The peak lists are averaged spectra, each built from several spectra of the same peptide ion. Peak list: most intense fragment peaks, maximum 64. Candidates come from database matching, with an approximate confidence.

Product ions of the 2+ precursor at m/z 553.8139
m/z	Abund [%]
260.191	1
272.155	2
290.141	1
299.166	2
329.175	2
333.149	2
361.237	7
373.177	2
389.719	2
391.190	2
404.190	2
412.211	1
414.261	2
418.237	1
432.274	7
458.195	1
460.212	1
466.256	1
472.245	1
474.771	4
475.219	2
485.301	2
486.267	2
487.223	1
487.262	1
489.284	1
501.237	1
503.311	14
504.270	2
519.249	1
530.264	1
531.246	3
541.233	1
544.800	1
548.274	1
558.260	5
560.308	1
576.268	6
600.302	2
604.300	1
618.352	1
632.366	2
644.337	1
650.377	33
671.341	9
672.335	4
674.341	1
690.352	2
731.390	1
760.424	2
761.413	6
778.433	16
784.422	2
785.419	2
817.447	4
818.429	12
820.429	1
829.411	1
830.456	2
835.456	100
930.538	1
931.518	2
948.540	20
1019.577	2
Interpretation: SAIGQFAATIK [0.99]
Modifications: none; Calculated monoisotopic mass: 1105.6132 Da; Cleavages seen: 9 of 10; Stretches of unproven order: I10-K11
Explained peaks: 260.191 y2; 272.155 b3; 290.141 int FAA; 299.166 int IGQ; 329.175 b4; 333.149 int GQF; 361.237 y3; 389.719 y7^2+; 391.190 int FAAT; 404.190 int GQFA; 414.261 y4-H2O; 418.237 y8^2+; 432.274 y4; 466.256 y9-NH3^2+; 474.771 y9^2+; 485.301 y5-H2O; 503.311 y5; 544.800 precursor-H2O^2+; 604.300 b6; 632.366 y6-H2O; 650.377 y6; 760.424 y7-H2O; 761.413 y7-NH3; 778.433 y7; 817.447 y8-H2O; 818.429 y8-NH3; 829.411 b9-H2O; 835.456 y8; 930.538 y9-H2O; 931.518 y9-NH3; 948.540 y9; 1019.577 y10

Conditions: organism=Zea mays. Ions fragmented via CID.